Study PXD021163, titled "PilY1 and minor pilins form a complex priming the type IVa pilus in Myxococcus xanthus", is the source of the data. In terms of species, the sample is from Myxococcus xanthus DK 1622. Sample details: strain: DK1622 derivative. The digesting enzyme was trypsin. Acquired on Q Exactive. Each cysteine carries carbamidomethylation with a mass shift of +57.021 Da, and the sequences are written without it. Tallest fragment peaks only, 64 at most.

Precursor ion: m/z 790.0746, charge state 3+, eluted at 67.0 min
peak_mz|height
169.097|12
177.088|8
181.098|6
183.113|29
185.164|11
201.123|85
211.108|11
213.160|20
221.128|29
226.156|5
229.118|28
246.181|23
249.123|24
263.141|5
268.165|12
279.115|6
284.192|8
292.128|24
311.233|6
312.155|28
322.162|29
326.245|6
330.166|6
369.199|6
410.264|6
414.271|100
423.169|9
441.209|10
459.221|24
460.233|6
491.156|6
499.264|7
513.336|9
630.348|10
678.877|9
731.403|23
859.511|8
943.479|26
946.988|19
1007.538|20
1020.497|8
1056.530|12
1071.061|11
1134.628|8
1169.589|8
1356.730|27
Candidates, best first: {"EVTFMYQLPKDWVSMVPAVK": "90%"}
Modified residues: none; Elemental formula: C111H170N24O29S2; Theoretical neutral mass: 2367.2007 Da; Mass error: +0.5 ppm; Cleavages seen: 8 of 19; Protein: TonB-dependent receptor (MXAN_4746, Q1D365); Position in protein: 882-901; Precursor neutral mass: 2367.202 Da; Residues whose order the peaks leave open: E1-V2, F4-L8, K10-V13, S14-M15, P17-A18, V19-K20
Interpreted peaks:
- 246.181: y2
- 414.271: y4
- 513.336: y5
- 731.403: y7
- 630.348: y11^2+
- 1356.730: y12
- 678.877: y12^2+
- 229.118: b2
- 330.166: b3
- 211.108: b2-H2O
- 312.155: b3-H2O
- 459.221: b4-H2O
- 201.123: a2
- 169.097: internal-PA
- 221.128: internal-TF-CO
- 226.156: internal-PK
- 249.123: internal-TF
- 268.165: internal-VPA
- 279.115: internal-FM
- 292.128: internal-YQ
- 423.169: internal-MYQ